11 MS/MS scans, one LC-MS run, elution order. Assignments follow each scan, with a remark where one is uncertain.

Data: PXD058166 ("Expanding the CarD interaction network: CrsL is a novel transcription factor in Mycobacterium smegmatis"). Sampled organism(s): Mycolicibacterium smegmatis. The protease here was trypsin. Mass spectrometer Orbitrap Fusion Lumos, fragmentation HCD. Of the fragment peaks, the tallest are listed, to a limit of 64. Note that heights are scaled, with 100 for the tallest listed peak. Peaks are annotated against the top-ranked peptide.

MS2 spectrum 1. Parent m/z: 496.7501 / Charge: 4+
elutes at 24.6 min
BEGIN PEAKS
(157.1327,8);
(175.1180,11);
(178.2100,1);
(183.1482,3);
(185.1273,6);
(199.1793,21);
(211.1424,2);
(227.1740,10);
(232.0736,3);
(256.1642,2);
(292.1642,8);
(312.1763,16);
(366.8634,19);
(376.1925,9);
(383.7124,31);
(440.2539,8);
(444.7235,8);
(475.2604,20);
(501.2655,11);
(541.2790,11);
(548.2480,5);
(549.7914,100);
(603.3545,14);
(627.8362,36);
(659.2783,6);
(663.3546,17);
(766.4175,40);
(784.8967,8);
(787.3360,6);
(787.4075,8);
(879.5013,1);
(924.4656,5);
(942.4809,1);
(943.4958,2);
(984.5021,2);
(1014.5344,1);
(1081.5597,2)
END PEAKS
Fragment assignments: y1 +R (175.1180), y2 +H (312.1763), y6++ (444.7235), y7++ +L (501.2655), y8++ +P (549.7914), y8+++ (366.8634), y10++ +GV (627.8362), y11++ +A (663.3546), y13++ +DQ (784.8967), b2 +AL (185.1273), b3 +A (256.1642), b6 +C(+57.02)DQ (659.2783), b8 +AG (787.3360), y7-NH3 (984.5021), y8-NH3++ (541.2790), a2 (157.1327), internal-PL-CO (183.1482), internal-PL (211.1424), internal-AC(+57.02) (232.0736), internal-PLQRYE (787.4075)
Call: ALAC(+57.02)DQAGVPLQRYEHR
Estimated probability: 99%
Calculated monoisotopic mass: 1982.9745 Da
Precursor error: -1.6 ppm
Cleavages seen: 11 of 16
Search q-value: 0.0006
Species: Mycolicibacterium smegmatis
Specificity: one end was not made by the enzyme

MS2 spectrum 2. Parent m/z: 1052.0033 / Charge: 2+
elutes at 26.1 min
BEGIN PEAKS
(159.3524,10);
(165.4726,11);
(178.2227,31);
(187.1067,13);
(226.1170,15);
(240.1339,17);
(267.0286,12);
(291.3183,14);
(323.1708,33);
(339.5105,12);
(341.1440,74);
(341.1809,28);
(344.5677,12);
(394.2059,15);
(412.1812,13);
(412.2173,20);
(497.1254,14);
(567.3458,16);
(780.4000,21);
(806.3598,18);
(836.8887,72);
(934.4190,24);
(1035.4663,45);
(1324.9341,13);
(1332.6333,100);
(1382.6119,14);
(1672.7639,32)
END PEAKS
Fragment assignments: y7 (806.3598), y8 +Q (934.4190), y9 +T (1035.4663), y12 +PSI (1332.6333), y16 (1672.7639), y16++ (836.8887), b2 +SV (187.1067), b3-H2O (240.1339), b4-H2O (341.1809), b5-H2O (412.2173), internal-APG (226.1170), internal-PGAD (341.1440)
Call: SVATAPGADPSITQTDENTAR via the M+1 peak
Estimated probability: 90%
Calculated monoisotopic mass: 2100.9924 Da
Cleavages seen: 6 of 20
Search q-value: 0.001

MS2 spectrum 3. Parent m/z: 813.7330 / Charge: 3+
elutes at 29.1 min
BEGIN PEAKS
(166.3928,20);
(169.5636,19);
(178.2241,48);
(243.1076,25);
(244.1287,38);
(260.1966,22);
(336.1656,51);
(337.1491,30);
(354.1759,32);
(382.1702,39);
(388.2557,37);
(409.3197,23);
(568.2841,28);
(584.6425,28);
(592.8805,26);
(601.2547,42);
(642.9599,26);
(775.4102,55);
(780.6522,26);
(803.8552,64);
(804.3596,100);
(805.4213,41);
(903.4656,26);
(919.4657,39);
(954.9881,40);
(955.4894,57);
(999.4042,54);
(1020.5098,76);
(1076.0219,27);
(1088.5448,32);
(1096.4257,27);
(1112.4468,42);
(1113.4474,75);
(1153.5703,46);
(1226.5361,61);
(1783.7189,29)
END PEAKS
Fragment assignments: y2 +LK (260.1966), y3 +Q (388.2557), y6 +C(+57.02)QV (775.4102), y7 +Q (903.4656), y9 +NA (1088.5448), y14++ (805.4213), y16++ +ID (919.4657), y17++ +A (954.9881), y18++ +M (1020.5098), y19-NH3++ (1076.0219), y21-H2O++ (1153.5703), b4-H2O (382.1702), a3 (244.1287), y17++ isotope (955.4894)
Call: N(+0.98)GVQMAIDKHNAANAQC(+57.02)QVQLK
Estimated probability: 90%
Calculated monoisotopic mass: 2438.1795 Da
Precursor error: -0.9 ppm
Cleavages seen: 9 of 21

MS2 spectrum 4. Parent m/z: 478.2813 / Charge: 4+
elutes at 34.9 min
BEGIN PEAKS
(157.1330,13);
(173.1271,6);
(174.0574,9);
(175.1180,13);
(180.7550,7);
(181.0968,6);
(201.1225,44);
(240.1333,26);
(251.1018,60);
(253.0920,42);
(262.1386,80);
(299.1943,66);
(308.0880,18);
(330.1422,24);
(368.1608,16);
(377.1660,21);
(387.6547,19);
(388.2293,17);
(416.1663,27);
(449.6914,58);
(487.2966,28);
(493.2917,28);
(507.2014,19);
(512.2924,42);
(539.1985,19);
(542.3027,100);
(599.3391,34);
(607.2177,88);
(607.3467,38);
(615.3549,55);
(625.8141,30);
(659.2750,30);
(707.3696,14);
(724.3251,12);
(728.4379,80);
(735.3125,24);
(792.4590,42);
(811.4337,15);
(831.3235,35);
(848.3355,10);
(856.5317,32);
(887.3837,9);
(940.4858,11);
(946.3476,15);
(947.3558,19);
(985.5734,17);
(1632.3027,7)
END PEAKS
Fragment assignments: y1 +R (175.1180), y3 +NV (388.2293), y4 +V (487.2966), y5 +Q (615.3549), y6 +L (728.4379), y7 +K (856.5317), y8 +E (985.5734), y8++ (493.2917), y10++ +DI (607.3467), y15+++ (599.3391), b4 (512.2924), b7 +LAD (811.4337)
Call: LNRQLADIEKLQVNVR via the M+1 peak
Estimated probability: 99%
Calculated monoisotopic mass: 1908.0905 Da
Cleavages seen: 11 of 15
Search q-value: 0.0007
Species: Mycolicibacterium smegmatis

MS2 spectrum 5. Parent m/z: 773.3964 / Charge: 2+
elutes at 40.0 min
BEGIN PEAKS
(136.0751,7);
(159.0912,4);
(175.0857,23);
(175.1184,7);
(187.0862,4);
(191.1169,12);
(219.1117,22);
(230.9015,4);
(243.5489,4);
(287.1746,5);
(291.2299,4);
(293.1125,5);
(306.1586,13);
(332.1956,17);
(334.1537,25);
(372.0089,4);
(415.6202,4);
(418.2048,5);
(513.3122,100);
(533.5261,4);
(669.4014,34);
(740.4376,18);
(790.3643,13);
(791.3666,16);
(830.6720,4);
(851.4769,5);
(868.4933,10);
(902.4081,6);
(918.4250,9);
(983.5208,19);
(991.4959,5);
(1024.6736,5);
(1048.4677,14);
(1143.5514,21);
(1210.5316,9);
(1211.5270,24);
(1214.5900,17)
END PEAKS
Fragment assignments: y1 +R (175.1184), y4 +PLQ (513.3122), y6 +GV (669.4014), y7 +A (740.4376), y8 +Q (868.4933), y9 +D (983.5208), y10 +C(+57.02) (1143.5514), y11 +A (1214.5900), b2 +FA (219.1117), b3 +L (332.1956), y8-NH3 (851.4769), a2 (191.1169)
Call: FALAC(+57.02)DQAGVPLQR
Estimated probability: 99%
Calculated monoisotopic mass: 1544.7769 Da
Precursor error: +0.8 ppm
Cleavages seen: 9 of 13
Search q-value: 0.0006
Species: Mycolicibacterium smegmatis
Specificity: one end was not made by the enzyme

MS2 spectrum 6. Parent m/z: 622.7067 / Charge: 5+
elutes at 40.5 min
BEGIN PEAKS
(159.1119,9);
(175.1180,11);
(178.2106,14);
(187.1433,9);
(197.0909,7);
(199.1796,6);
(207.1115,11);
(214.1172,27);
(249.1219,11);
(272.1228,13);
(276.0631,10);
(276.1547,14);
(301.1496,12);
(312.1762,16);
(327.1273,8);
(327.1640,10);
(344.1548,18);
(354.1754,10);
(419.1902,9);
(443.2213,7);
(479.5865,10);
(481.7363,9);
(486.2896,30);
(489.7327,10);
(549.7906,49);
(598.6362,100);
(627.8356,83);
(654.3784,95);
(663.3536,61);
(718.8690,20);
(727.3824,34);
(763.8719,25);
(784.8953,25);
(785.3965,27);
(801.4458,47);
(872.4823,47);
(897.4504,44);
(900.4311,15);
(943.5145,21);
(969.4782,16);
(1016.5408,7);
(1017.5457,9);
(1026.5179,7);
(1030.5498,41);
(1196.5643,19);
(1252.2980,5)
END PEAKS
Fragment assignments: y1 +R (175.1180), y2 +H (312.1762), y8++ (549.7906), y10++ +GV (627.8356), y11++ +A (663.3536), y12++ +Q (727.3824), y13++ +D (784.8953), y15++ +AC(+57.02) (900.4311), b10++ (489.7327), b12 +FA (1196.5643), y12-NH3++ (718.8690), a2 (207.1115), internal-AAA (214.1172), y13++ isotope (785.3965)
Call: YATDGRTAAAFALAC(+57.02)DQAGVPLQRYEHR via the M+1 peak
Estimated probability: 90%
Calculated monoisotopic mass: 3107.4996 Da
Cleavages seen: 10 of 27
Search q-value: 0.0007
Species: Mycolicibacterium smegmatis

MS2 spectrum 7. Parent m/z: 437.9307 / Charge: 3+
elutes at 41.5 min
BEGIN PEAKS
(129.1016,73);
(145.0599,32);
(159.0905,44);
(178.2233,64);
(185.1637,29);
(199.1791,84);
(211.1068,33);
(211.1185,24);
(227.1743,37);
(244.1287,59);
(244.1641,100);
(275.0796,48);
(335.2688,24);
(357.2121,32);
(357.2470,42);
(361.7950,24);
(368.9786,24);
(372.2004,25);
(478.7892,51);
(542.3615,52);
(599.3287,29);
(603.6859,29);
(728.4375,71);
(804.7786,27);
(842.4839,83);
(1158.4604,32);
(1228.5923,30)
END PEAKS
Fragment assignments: y2 +PK (244.1641), y3 +L (357.2470), y5 +GK (542.3615), y6 +W (728.4375), y7 +N (842.4839), b2 +SG (145.0599), b3 +V (244.1287), b4 +L (357.2121), y1-H2O (129.1016), internal-LL-CO (199.1791), internal-LL (227.1743), internal-WGK (372.2004), Imm-W (159.0905)
Call: SGVLLNWGKLPK
Estimated probability: 99%
Calculated monoisotopic mass: 1310.7711 Da
Precursor error: -0.6 ppm
Cleavages seen: 8 of 11
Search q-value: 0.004
Species: Mycolicibacterium smegmatis
Specificity: one end was not made by the enzyme

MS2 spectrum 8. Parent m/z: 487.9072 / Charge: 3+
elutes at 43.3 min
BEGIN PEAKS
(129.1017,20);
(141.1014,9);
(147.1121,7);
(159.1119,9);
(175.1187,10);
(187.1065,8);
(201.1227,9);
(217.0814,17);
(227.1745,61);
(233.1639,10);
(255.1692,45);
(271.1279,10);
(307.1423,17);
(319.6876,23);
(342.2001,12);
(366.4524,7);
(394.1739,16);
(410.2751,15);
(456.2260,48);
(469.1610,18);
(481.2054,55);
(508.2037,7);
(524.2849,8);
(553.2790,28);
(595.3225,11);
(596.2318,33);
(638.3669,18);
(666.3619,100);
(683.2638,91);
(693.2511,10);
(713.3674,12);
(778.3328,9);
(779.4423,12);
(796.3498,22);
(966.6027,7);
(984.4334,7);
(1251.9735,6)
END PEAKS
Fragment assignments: y1 +K (147.1121), y2 +C(+57.02) (307.1423), y3 +S (394.1739), y4 +S (481.2054), y5 +D (596.2318), y6 +S (683.2638), y7 +L (796.3498), b4 (456.2260), b5 +P (553.2790), b6 +I (666.3619), b7 +L (779.4423), y1-H2O (129.1017), y7-H2O (778.3328), a6 (638.3669), internal-LS (201.1227), internal-IL (227.1745), internal-LKAP (410.2751)
Call: C(+39.99)LKAPILSDSSC(+57.02)K
Estimated probability: 70%
Competing matches: anything else, 30%

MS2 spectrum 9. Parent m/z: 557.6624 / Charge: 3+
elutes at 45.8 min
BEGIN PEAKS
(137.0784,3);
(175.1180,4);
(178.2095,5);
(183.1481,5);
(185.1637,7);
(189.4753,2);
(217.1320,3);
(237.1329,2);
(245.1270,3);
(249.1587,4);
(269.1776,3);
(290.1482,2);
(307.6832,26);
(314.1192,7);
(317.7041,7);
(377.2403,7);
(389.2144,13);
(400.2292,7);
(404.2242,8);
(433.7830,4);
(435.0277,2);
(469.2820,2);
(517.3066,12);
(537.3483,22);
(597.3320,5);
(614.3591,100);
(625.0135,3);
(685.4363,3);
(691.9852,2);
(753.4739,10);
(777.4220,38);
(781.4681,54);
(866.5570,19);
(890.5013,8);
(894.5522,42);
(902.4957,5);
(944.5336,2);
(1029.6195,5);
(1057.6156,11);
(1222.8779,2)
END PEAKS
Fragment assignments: y1 +R (175.1180), y3 +QT (404.2242), y4 +L (517.3066), y5 +P (614.3591), y5++ (307.6832), y6 +Y (777.4220), y6++ (389.2144), y7 +I (890.5013), b5 (537.3483), b5++ (269.1776), b6++ +P (317.7041), b7 +F (781.4681), b8 +I (894.5522), b9 +Y (1057.6156), y5-NH3 (597.3320), a7 (753.4739), a8 (866.5570), a9 (1029.6195), internal-PF-CO (217.1320), internal-PF (245.1270)
Call: LARPVPFIYPLQTR
Estimated probability: 99%
Calculated monoisotopic mass: 1669.9668 Da
Precursor error: -0.9 ppm
Cleavages seen: 8 of 13
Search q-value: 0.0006
Specificity: one end was not made by the enzyme

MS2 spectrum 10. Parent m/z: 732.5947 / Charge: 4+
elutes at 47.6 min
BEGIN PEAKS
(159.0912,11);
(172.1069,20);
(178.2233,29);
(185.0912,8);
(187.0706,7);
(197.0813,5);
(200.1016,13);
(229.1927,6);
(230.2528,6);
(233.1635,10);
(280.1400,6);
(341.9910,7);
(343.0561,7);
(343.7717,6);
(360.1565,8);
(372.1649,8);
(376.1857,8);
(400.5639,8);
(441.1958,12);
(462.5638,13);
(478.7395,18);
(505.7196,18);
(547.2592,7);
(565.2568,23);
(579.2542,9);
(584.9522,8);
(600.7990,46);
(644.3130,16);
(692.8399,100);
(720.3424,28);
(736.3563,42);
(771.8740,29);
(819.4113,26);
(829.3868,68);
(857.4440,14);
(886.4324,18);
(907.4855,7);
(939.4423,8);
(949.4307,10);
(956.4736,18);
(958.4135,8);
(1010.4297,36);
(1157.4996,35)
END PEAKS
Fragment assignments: y7 (720.3424), y8 +V (819.4113), y9 +H (956.4736), y9++ (478.7395), y11++ +PF (600.7990), y12++ +S (644.3130), y13++ +P (692.8399), y14++ +S (736.3563), y15++ +A (771.8740), y16++ +D (829.3868), b2 +(+57.02)-AA (200.1016), b8++ (441.1958), b9 +E (1010.4297), b9++ (505.7196), b10 +F (1157.4996), b10++ (579.2542), y9-NH3 (939.4423), a2 (172.1069), internal-SP (185.0912), internal-DA (187.0706), internal-FID (376.1857)
Call: (+57.02)-AASPHSLC(+57.02)EFIDASPSPFHVC(+57.02)ATAAAR
Estimated probability: 55%
Competing matches: AASPH(+57.02)SLC(+57.02)EFIDASPSPFHVC(+57.02)ATAAAR, 5%; anything else, 40%

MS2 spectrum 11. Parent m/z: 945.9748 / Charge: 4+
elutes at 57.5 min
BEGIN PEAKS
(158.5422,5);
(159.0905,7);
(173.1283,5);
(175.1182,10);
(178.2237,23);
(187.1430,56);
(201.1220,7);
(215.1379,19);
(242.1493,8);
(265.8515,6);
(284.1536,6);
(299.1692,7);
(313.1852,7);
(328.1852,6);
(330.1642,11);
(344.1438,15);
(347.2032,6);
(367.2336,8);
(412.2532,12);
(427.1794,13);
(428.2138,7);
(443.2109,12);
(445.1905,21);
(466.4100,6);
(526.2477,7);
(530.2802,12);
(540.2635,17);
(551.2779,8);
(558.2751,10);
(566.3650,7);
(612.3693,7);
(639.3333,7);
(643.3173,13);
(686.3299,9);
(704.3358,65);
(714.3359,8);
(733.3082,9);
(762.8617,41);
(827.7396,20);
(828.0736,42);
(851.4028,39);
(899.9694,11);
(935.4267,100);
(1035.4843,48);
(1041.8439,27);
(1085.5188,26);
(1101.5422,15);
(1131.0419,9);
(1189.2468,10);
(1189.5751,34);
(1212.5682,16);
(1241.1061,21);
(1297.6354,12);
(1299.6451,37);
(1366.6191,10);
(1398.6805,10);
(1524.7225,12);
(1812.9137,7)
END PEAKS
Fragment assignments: y1 +R (175.1182), y3 +TA (347.2032), y6 +PME (704.3358), y7 +F (851.4028), y9 +HL (1101.5422), y9++ (551.2779), y13++ (714.3359), y14 +P (1524.7225), y14++ (762.8617), y19++ (935.4267), y21++ +SI (1035.4843), y25++ (1241.1061), y25+++ (827.7396), y31+++ (1041.8439), y35+++ (1189.2468), b2 +TI (215.1379), b3 +D (330.1642), b4 +D (445.1905), b5 +L (558.2751), b12 (1299.6451), y6-H2O (686.3299), b4-H2O (427.1794), b5-H2O (540.2635), b6-H2O (639.3333), a2 (187.1430), a5 (530.2802), internal-SI-CO (173.1283), internal-SI (201.1220), internal-VAA (242.1493), internal-PSK (313.1852), internal-DLV (328.1852), internal-IDD (344.1438), internal-PSKV (412.2532), internal-DPSK (428.2138), internal-DDLV (443.2109), internal-PSKVSI (612.3693), Imm-W (159.0905), y25+++ isotope (828.0736), y35+++ isotope (1189.5751)
Call: TIDDLVAAWKADPSKVSIGGGSSPGGPDHLFPMETAR via the M+1 peak
Estimated probability: 90%
Calculated monoisotopic mass: 3778.8625 Da
Cleavages seen: 15 of 36
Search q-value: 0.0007